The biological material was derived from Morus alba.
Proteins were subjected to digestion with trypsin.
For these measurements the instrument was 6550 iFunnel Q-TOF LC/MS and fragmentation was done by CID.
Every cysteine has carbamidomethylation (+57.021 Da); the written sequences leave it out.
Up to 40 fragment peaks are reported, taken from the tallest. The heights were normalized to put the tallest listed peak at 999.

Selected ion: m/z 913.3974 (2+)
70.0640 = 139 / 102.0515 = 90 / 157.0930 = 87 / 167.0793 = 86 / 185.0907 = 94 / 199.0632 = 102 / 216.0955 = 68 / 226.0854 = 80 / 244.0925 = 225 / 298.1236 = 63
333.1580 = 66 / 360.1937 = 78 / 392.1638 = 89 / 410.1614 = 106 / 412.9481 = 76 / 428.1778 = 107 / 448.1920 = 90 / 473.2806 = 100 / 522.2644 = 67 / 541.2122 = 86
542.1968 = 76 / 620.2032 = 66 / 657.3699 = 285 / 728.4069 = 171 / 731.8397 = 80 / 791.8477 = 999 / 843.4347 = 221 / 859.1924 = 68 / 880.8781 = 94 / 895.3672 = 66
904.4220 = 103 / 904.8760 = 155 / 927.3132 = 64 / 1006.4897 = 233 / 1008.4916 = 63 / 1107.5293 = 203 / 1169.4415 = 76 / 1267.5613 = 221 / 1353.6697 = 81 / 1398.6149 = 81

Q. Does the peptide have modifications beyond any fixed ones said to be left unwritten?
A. No modification to report.

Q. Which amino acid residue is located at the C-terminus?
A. That is arginine (R).

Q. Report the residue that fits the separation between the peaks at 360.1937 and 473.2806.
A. The interval measures 113.0869 and matches leucine or isoleucine (L/I), residue mass 113.0841.

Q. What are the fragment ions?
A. y3 360.1937 | y4 473.2806 | y6 657.3699 | y7 728.4069 | y8 843.4347 | y9 1006.4897 | y10 1107.5293 | y11 1267.5613 | y12 1398.6149 | y14++ 791.8477 | b2 244.0925 | b4 428.1778 | b10 1169.4415 | b2-H2O 226.0854 | b4-H2O 410.1614 | b5-H2O 541.2122 | b5-NH3 542.1968 | a2 216.0955 | prec-NH3++ 904.8760 | internal PS 185.0907 | imm P 70.0640

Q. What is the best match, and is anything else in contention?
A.
#1 ENPSMCTYDAPSLNAR [0.99]

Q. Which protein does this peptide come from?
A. Stilbene synthase 1 (STS1, A0A1B2LQS7, Morus notabilis), residues 85 to 100; the same sequence is also encoded elsewhere (other genes: 1).

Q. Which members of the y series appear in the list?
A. y3, y4, y6, y7, y8, y9, y10, y11, y12 and y14.

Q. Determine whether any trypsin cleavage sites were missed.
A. There are none.

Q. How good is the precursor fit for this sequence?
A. Calculation gives m/z 913.3958, hence an error of +1.7 ppm.